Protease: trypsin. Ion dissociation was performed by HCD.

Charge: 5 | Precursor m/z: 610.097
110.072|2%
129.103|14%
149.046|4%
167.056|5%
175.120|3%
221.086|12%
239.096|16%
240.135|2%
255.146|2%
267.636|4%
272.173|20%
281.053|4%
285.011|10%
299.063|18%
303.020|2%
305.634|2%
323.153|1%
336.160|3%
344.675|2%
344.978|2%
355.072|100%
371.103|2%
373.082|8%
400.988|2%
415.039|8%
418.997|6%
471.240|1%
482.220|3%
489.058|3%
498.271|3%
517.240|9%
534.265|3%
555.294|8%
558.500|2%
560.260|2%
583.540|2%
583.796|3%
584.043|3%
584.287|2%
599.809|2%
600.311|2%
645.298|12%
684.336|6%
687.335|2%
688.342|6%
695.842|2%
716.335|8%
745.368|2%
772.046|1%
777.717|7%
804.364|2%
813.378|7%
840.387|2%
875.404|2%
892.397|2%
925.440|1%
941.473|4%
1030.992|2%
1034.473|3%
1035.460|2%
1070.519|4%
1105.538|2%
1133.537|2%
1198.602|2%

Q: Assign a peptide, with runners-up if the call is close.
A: STRGDQAPGHDREAEAAVKEKEEGPEPR
Estimated probability: 99%

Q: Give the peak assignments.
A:
ion	m/z
imm. H	110.072
y1	175.120
y2-NH3	255.146
y2	272.173
b6^2	323.153
y8^2	471.240
y4	498.271
b5	517.240
y5	555.294
b16^3	560.260
y10^2	599.809
y10^2 M+1	600.311
b6	645.298
y6	684.336
a7	688.342
b7	716.335
b21^3	745.368
y21^3	777.717
b15^2	804.364
b8	813.378
b17^2	875.404
y8	941.473
y9	1070.519
y10	1198.602

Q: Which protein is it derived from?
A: Synaptotagmin-like protein 1 (SYTL1, Q8IYJ3), residues 111 to 138.

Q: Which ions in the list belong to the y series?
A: y1, y2, y4, y5, y6, y8, y9, y10 and y21.

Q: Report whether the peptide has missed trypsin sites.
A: No cut occurred after R3, R12, K19 and K21, so the count is 4.

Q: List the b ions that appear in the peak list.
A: b5, b6, b7, b8, b15, b16, b17 and b21.